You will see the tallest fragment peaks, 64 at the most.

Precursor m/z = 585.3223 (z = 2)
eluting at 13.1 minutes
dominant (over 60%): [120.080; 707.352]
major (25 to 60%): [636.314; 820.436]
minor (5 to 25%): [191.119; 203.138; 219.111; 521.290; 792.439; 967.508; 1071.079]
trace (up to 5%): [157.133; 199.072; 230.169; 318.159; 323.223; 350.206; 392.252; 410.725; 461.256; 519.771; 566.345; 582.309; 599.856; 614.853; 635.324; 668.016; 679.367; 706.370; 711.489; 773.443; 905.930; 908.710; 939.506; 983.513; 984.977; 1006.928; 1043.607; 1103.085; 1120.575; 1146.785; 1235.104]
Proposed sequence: [+304.2071]-SEDALFAL, 99%
Calculated monoisotopic mass: 1168.6300 Da
Explained intensity: 85%
Backbone bonds with an ion: 6 of 7
Neutral mass: 1168.630 Da
Annotated peaks:
F immonium 120.080
int FA-28 191.119
y2 203.138
int FA 219.111
y3 350.206
b1 392.252
b2 521.290
b3 636.314
b4 707.352
a5 792.439
b5 820.436
a6 939.506
b6 967.508

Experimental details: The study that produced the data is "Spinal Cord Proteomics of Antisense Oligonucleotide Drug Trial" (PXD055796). In terms of species, the sample is from Homo sapiens. The sample: run type: fraction series; material: spinal cord tissue; extract: high-pH reversed-phase peptide fraction; fraction: 58. Digestion: trypsin. The mass spectrometer used was Orbitrap Astral, with HCD as the fragmentation method.